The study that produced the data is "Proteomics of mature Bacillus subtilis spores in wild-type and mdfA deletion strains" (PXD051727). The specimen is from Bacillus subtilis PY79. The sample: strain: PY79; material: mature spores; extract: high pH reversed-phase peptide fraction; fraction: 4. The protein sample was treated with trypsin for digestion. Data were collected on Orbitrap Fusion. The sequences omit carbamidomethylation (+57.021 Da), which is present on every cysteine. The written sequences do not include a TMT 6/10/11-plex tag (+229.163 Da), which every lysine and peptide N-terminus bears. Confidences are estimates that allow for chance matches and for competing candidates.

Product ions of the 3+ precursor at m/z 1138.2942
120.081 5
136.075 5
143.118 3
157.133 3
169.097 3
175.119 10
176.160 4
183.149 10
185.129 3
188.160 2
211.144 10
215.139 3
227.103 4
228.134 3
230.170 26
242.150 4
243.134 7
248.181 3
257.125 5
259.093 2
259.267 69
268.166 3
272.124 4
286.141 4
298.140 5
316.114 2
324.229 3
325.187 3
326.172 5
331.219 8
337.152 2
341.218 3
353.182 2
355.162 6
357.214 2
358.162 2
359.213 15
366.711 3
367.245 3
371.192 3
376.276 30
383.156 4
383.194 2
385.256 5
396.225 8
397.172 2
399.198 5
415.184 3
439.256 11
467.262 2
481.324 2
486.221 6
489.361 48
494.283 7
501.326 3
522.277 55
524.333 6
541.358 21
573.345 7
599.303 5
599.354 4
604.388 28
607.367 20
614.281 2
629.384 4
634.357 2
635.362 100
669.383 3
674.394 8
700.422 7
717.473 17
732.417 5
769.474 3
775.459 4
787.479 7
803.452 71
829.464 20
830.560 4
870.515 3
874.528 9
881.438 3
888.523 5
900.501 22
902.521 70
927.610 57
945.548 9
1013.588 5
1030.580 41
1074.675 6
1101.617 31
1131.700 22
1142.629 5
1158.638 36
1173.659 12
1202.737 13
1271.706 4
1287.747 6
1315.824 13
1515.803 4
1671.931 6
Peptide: TLETLTGIDLIIDDTPEAVILSGFDPIRR
Probability: 0.80
Lower-ranked matches: TLETLTGIDLIIDDTPEAIVLSGFDPIRR - 0.10
Precursor neutral mass: 3411.861 Da
What each peak is, assuming the first:
175.119 → y1
541.358 → y4
803.452 → y6
331.219 → b1
573.345 → b3
674.394 → b4
787.479 → b5
888.523 → b6
945.548 → b7
1173.659 → b9
524.333 → y4-NH3
769.474 → b5-H2O
870.515 → b6-H2O
120.081 → imm(F)
230.170 → cleaved tag
Another precursor seems to contribute: EYIPAVQAGLEDALENGVLAGFPLIDIK/3 at m/z 1138.63, with y1 376.276, y2 489.361, b2 522.277, y3 604.388, b3 635.362, y4 717.473, b4 732.417, y5 830.560, b6 902.521, y6 927.610, b7 1030.580, y7 1074.675, b8 1101.617, y8 1131.700, b9 1158.638, y9 1202.737, y10 1315.824